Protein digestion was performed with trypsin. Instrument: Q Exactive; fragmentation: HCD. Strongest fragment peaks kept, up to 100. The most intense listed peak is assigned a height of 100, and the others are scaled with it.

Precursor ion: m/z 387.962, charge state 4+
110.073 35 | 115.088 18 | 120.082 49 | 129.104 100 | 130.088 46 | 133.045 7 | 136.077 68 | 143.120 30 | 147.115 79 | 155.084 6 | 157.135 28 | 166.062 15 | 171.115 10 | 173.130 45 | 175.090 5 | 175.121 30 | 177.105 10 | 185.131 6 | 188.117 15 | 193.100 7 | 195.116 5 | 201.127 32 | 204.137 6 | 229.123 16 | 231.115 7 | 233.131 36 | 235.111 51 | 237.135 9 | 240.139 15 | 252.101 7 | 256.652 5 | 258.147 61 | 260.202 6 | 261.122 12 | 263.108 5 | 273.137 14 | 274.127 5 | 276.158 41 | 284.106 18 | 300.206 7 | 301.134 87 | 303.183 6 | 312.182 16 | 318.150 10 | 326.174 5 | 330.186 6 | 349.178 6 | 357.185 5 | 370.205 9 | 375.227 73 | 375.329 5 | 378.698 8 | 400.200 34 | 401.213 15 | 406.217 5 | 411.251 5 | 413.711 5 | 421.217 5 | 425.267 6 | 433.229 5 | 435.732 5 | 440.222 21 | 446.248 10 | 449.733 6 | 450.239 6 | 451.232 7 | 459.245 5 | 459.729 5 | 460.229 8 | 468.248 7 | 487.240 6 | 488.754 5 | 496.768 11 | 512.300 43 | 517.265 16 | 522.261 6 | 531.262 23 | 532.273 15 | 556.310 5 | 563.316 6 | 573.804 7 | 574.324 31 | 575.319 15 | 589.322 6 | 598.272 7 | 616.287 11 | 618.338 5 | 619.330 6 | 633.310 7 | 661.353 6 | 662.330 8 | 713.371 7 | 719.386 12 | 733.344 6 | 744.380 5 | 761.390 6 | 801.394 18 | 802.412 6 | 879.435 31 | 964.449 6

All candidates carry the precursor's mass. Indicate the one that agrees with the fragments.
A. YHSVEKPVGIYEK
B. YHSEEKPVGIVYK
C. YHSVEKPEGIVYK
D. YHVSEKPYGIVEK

YHVSEKPYGIVEK, candidate D. Count of matched b and y ions: 5 for A, 2 for B, 4 for C and 10 for D.

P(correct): 99%
Assigned peaks: H immonium = 110.073, y(1)-H2O = 129.104, y(1)-NH3 = 130.088, Y immonium = 136.077, y(1) = 147.115, y(3)++ = 188.117, b(4)-H2O++ = 235.111, y(2)-H2O = 258.147, a(2) = 273.137, y(2) = 276.158, b(2) = 301.134, internal PYG = 318.150, y(3) = 375.227, b(3) = 400.200, b(7)++ = 421.217, internal KPYG = 446.248, b(12)+++ = 468.248, b(4) = 487.240, b(9)-H2O++ = 522.261, b(9)++ = 531.262, y(10)++ = 575.319, b(5)-H2O = 598.272, b(5) = 616.287, b(6) = 744.380